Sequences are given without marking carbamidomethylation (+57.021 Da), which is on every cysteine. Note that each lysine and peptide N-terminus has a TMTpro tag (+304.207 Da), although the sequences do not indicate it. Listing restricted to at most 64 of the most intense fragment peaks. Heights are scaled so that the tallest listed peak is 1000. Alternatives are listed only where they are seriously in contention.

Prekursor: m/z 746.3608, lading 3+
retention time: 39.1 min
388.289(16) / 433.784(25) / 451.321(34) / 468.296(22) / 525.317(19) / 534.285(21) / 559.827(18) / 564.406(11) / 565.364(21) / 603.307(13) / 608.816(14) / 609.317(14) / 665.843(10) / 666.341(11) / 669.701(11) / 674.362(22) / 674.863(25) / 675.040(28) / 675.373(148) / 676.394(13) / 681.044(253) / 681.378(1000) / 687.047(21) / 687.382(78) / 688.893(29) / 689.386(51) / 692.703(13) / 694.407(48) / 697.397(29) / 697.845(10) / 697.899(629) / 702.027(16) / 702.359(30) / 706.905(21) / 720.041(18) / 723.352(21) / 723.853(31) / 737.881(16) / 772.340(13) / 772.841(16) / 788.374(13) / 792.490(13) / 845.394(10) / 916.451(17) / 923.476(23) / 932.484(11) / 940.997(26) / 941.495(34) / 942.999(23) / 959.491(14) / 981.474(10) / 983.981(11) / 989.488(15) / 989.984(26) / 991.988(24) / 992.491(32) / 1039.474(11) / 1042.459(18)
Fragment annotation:
451.321 → y1
565.364 → y2
694.407 → y3
923.476 → y5
433.784 → b2^2+
772.340 → b7^2+
676.394 → y3-18
992.491 → y6-98
468.296 → b3-98^2+
525.317 → b4-98^2+
608.816 → b5-98^2+
665.843 → b6-98^2+
723.352 → b7-98^2+
609.317 → b5-98^2+ iso1
666.341 → b6-98^2+ iso1
723.853 → b7-98^2+ iso1
772.841 → b7^2+ iso1
Candidate sequences: {"KES[Phospho]NS[Phospho]NDENK": "90%"}
Modifications: phosphorylation on S3 and phosphorylation on S5 | Precursor error: +0.5 ppm | Intensity explained: 12% | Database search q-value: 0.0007 | From protein: Uncharacterized protein (PF3D7_1336200, Q8IDW9)

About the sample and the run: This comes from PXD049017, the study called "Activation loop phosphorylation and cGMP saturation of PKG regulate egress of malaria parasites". The sample was obtained from Plasmodium falciparum 3D7. Saponin-lysed schizonts, urea extraction, LysC/trypsin digestion, TMTpro 18-plex labelling, SMOAC (TiO2 and Fe-NTA) phosphopeptide enrichment, high-pH reversed-phase fractionation; nanoLC on 50 cm EASY-Spray column, Orbitrap DDA with HCD MS2 and SPS MS3. The sample: strain: 3D7; material: schizonts; treatment: compound 2 for 2 h then washout for 15 min; extract: phosphopeptides (SMOAC TiO2 and Fe-NTA), high pH reversed-phase fraction; tmt mix: PKG-GFP control, pkg T695A and pkg T695E lines (rapamycin treated), 3 biological x 2 technical replicates; fraction: 4. Digestion: trypsin. How were the spectra acquired? On Orbitrap Eclipse, using CID.